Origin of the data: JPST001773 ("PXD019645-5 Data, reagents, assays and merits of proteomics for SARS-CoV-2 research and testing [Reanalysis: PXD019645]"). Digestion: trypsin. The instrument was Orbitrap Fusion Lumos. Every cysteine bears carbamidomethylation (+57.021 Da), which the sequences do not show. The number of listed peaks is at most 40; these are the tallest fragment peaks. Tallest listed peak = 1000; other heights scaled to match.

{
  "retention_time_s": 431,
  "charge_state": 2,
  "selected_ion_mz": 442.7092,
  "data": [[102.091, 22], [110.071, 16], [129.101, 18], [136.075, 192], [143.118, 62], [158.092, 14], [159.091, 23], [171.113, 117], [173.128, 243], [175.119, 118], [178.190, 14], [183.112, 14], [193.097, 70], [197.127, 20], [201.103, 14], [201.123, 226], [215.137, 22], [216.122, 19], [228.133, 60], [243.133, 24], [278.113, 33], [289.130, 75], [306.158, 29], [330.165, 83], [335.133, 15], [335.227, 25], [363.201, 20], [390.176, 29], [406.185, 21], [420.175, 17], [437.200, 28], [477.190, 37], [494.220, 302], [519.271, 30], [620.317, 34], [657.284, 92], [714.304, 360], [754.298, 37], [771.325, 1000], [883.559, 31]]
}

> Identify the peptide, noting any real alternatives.
LGGYGMMR
Posterior probability: 99%
Alternative assignments: none

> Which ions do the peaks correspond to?
136.075 imm Y | 143.118 a2 | 158.092 y1-17 | 171.113 b2 | 175.119 y1 | 228.133 b3 | 278.113 GGY internal | 289.130 y2-17 | 306.158 y2 | 335.133 GGYG internal | 420.175 y3-17 | 437.200 y3 | 477.190 y4-17 | 494.220 y4 | 657.284 y5 | 714.304 y6 | 754.298 y7-17 | 771.325 y7

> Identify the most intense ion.
What appears at m/z 771.325 is y7, namely the last 7 residues (GGYGMMR), charge 1+.

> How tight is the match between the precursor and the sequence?
theoretical_mz=442.7095; error=-0.7 ppm.

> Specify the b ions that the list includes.
b2 and b3.

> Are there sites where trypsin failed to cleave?
No site was missed.